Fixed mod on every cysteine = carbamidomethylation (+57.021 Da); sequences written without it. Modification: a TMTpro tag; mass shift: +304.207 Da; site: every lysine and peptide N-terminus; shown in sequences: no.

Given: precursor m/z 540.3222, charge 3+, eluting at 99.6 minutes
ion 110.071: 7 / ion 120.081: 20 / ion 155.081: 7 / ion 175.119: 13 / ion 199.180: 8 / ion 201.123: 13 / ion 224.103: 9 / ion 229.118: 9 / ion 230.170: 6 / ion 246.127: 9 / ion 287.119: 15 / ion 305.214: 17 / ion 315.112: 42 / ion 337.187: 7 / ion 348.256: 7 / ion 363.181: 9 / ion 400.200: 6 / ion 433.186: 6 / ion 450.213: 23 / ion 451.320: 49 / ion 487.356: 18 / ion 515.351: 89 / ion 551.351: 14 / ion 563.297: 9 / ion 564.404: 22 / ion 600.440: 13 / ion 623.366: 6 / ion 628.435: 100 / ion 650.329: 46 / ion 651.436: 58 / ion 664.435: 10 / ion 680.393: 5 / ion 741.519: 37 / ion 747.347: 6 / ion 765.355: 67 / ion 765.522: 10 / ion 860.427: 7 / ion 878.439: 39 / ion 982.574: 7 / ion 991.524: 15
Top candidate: PIILLDSLSGMR
P(correct): 99%
Modified residues: only the fixed ones; Elemental formula: C66[13C]7H128N16[15N]2O20S; Calculated mass: 1617.9449 Da; Explained intensity: 62%; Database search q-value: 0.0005; Species: Rattus norvegicus; Precursor neutral mass: 1617.945 Da; Residues whose order the peaks leave open: P1-I2, G10-M11
Peak labels: 628.435 (b3), 515.351 (b2), 765.355 (y7), 650.329 (y6), 878.439 (y8), 741.519 (b4), 450.213 (y4), 487.356 (a2), 305.214 (whole tag), 991.524 (y9), 201.123 (int(SL)), 175.119 (y1), 600.440 (a3), 229.118 (int(LD)), 363.181 (y3), 563.297 (y5), 860.427 (y8-H2O), 747.347 (y7-H2O), 433.186 (y4-NH3)

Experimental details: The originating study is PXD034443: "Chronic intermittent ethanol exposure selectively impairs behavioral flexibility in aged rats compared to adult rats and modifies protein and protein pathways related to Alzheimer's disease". Species: Rattus norvegicus. Sample conditions: material: hippocampus; time: young adult (8 weeks old at start); tmt mix: ethanol gavage and water gavage rats; fraction: 24. The proteins had been digested by trypsin. Data acquired on Q Exactive HF.